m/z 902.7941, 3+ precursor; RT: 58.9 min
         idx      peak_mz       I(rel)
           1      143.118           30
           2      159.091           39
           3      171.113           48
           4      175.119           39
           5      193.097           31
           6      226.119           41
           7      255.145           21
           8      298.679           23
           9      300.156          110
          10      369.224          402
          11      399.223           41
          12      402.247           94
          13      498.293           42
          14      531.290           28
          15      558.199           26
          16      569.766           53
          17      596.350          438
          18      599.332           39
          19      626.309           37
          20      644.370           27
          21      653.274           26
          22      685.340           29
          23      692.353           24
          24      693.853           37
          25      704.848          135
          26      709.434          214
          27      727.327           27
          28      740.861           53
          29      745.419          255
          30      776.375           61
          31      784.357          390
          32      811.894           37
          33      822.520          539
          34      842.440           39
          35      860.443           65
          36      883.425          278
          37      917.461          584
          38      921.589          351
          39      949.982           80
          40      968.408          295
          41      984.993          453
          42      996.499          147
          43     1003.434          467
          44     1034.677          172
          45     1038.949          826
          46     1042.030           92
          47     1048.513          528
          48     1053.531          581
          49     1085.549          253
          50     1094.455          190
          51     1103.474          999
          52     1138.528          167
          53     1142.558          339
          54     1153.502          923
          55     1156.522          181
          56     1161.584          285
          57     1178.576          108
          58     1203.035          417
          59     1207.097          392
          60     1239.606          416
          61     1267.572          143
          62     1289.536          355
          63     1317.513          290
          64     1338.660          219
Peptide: IIGVTDPEDDTIVVWGLVGENDPPR (confidence 90%)
Mass error: +2.1 ppm | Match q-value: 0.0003 | From protein: Uncharacterized protein (PPAR00522_LOCUS13487, A0A6U0WT60) | Residues: 103-127
Fragment matches:
- 175.119: y(1)
- 369.224: y(3)
- 727.327: y(6)
- 784.357: y(7)
- 883.425: y(8)
- 996.499: y(9)
- 1053.531: y(10)
- 1239.606: y(11)
- 1338.660: y(12)
- 599.332: b(6)
- 1156.522: b(11)
- 255.145: y(2)-NH3
- 1138.528: b(11)-H2O
- 399.223: internal-LVGE
- 558.199: internal-PEDDT
- 159.091: imm W

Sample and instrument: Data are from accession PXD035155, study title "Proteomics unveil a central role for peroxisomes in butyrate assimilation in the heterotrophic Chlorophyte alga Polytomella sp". The sample was obtained from Polytomella sp. SAG 198.80. The study asks which metabolic pathways let the non-photosynthetic green alga Polytomella sp. assimilate butyrate, a volatile fatty acid found in dark fermentation effluents. Cells were grown on acetate or butyrate at 1 gC/L, sampled in exponential phase and compared by label-free quantitative proteomics, with three biological replicates per carbon source. Sample conditions: strain: SAG 198.80; material: cells; medium: HBP medium with butyrate (1 gC/L); time: exponential growth phase. Proteins were proteolysed with trypsin. The instrument used was Q Exactive HF.